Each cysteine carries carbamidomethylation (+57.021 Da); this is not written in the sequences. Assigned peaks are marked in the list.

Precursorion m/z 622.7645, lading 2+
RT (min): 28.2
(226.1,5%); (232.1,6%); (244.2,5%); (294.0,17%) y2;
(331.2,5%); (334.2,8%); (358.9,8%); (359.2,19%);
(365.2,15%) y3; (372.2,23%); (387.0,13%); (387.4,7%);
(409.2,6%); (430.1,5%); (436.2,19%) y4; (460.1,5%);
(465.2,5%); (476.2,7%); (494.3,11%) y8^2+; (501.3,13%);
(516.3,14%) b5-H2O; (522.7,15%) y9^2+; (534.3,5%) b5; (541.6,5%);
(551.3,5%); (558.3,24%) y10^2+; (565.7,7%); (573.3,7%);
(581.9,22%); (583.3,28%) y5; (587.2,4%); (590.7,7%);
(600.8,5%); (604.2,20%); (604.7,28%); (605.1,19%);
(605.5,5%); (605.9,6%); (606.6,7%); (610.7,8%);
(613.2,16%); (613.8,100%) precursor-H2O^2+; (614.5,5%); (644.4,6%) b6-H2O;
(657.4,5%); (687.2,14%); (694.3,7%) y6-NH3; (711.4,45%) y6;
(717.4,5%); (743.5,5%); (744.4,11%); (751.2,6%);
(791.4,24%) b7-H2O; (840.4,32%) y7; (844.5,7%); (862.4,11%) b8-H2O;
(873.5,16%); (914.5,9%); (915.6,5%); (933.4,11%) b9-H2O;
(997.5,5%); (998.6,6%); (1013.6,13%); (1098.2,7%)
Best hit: EAGFEQM(+15.99)AAM(+15.99)K (confidence 0.99)
Modifications: oxidation on M7 and oxidation on M10
Mass error: -5.5 ppm
Bonds covered: 9 of 10
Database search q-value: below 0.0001
Source protein: Uncharacterized protein (AB1Y20_000018, A0AB34K4N4)
Precursor neutral mass: 1243.514 Da
Residues the ladder does not order: M10-K11

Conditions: Organism of origin: Prymnesium parvum. Recorded for this sample: strain: 12B1; material: lyophilized cell pellet; extract: tryptic peptides (urea/SDS lysate). Digestion was done with trypsin. Fragment spectra were generated by CID and measured on Orbitrap Fusion. Fragment m/z values are accurate only to about 0.5.